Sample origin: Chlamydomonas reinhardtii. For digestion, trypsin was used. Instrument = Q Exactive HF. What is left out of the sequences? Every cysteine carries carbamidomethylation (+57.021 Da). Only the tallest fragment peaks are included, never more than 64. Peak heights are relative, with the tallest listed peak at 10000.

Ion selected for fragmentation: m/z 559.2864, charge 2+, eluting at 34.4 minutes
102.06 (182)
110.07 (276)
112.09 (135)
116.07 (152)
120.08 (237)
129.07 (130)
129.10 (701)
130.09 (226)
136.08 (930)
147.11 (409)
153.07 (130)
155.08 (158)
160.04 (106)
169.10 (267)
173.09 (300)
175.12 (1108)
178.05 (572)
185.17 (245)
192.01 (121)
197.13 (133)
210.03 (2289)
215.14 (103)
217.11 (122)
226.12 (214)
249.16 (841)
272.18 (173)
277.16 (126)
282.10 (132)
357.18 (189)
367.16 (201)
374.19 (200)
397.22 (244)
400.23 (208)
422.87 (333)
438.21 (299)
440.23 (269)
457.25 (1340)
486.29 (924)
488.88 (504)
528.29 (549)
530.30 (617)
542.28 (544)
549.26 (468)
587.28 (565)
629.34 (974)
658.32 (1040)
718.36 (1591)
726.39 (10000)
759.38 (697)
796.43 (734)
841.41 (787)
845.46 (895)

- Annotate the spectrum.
  y(1) (175.12) | y(4) (457.25) | y(5) (528.29) | y(6) (629.34) | y(7) (726.39) | y(8) (841.41) | b(2) (277.16) | y(4)-NH3 (440.23) | a(2) (249.16) | int. TA-H2O (155.08) | int. AP (169.10) | int. TA (173.09) | int. PQ (226.12) | Imm-R-NH3 (112.09) | Imm-Y (136.08)

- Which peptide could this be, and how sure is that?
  {"LYDPTAPQGR": "99%"}

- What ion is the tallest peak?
  m/z 726.39 is assigned as y(7), that is, the last 7 residues (PTAPQGR), charge 1+.

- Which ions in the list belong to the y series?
  y1, y4, y5, y6, y7 and y8.